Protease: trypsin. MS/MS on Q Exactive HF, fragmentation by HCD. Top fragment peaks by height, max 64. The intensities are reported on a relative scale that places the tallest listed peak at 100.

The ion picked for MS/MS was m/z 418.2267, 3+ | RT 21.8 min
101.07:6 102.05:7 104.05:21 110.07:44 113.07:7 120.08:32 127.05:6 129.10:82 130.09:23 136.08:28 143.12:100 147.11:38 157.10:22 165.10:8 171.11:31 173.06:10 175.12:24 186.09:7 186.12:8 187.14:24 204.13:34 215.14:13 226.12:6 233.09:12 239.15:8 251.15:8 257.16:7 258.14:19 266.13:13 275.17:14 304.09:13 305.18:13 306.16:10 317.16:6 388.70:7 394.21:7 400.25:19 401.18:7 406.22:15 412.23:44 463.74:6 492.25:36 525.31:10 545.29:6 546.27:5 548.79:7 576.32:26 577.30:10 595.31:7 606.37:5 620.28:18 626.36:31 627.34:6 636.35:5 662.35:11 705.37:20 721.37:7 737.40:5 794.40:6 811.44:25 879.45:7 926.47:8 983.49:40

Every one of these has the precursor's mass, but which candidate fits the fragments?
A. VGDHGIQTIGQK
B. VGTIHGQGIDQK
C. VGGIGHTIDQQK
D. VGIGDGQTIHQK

D, which is VGIGDGQTIHQK.

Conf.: 99%
Annotation: {"101.07": "immonium Q", "110.07": "immonium H", "129.10": "a2+", "130.09": "y1-NH3+", "143.12": "int. GI-CO", "147.11": "y1+", "157.10": "b2+", "171.11": "int. GI", "173.06": "int. GD", "186.09": "int. GQ", "187.14": "int. TI-CO", "215.14": "int. TI", "251.15": "int. IH", "258.14": "y2-NH3+", "266.13": "int. HQ", "275.17": "y2+", "406.22": "y7++", "412.23": "y3+", "463.74": "y8++", "492.25": "y9++", "525.31": "y4+", "548.79": "y10++", "577.30": "y11++", "626.36": "y5+", "737.40": "y6-NH3+", "811.44": "y7+", "926.47": "y8+", "983.49": "y9+"}